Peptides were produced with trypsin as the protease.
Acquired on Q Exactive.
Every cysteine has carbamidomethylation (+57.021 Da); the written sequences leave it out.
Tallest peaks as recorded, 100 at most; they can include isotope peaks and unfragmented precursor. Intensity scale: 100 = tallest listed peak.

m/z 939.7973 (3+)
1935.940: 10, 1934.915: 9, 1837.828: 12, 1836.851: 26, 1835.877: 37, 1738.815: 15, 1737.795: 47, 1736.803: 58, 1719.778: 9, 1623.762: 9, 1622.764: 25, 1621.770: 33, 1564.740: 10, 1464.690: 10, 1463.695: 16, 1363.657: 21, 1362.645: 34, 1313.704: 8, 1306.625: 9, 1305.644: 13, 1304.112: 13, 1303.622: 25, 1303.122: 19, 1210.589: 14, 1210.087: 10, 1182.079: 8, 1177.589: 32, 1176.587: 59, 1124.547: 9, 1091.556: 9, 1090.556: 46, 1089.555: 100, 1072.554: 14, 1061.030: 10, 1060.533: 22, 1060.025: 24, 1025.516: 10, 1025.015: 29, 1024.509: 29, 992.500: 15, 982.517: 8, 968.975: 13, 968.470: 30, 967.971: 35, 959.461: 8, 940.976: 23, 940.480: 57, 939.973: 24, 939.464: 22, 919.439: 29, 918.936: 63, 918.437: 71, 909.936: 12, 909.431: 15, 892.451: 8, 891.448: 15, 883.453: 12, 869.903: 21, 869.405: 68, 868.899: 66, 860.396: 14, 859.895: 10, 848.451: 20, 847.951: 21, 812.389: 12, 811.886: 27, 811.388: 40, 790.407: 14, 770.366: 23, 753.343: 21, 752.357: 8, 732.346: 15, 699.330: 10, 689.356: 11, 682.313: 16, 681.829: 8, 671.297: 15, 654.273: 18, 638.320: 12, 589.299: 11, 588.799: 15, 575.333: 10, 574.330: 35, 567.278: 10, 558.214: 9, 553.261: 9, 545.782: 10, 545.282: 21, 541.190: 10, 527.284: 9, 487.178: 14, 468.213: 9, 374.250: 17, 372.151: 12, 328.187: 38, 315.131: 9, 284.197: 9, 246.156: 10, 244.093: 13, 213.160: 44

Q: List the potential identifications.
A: LVDAGNEALVVN[Deamidated]GTTGESPTTTDAEKAR
Conf.: almost certain
Lower-ranked matches: none found

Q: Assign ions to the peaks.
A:
1089.555  y10
918.437  y18++
869.405  y17++ iso1
868.899  y17++
918.936  y18++ iso1
1176.587  y11
1736.803  y17
1737.795  y17 iso1
1090.556  y10 iso1
213.160  b2
811.388  y16++
328.187  b3
1835.877  y18
967.971  y19++
574.330  y5
1362.645  y13
1621.770  y16
1177.589  y11 iso1
968.470  y19++ iso1
919.439  y18++ iso2
1024.509  y20++
1025.015  y20++ iso1
811.886  y16++ iso1
1622.764  y16 iso1
1303.622  y26++ iso1
1060.025  y21++
770.366  b8
1060.533  y21++ iso1
753.343  b8-NH3
869.903  y17++ iso2
545.282  y10++
1363.657  y13 iso1
1303.122  y26++
374.250  y3
682.313  b7-NH3
1463.695  y14
588.799  y11++
992.500  y9
909.431  y18-H2O++
891.448  y8
732.346  y14++
860.396  y17-NH3++
1210.589  y24++ iso1
790.407  y7
244.093  internal NE
1305.644  y12
1304.112  y26++ iso2
968.975  y19++ iso2
883.453  b9
909.936  y18-H2O++ iso1
812.389  y16++ iso2
372.151  internal AGNE
589.299  y11++ iso1
689.356  y6
1564.740  y15
246.156  y2
1061.030  y21++ iso2
859.895  y17-H2O++
1210.087  y24++
699.330  b7
545.782  y10++ iso1
1464.690  y14 iso1
575.333  y5 iso1
1025.516  y20++ iso2
553.261  b6-NH3
1934.915  y19
1623.762  y16 iso2
1091.556  y10 iso2
1719.778  y17-NH3
1124.547  y22++
284.197  internal ALV
315.131  internal NEA
959.461  y19-NH3++
681.829  y13++
892.451  y8 iso1
752.357  b8-H2O
982.517  b10

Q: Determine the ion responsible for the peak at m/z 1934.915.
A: m/z 1934.915 represents y19, namely the last 19 residues (VVNGTTGESPTTTDAEKAR), charge 1+.

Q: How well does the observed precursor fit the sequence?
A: That is an error of +0.9 ppm, since the calculated m/z is 939.7965.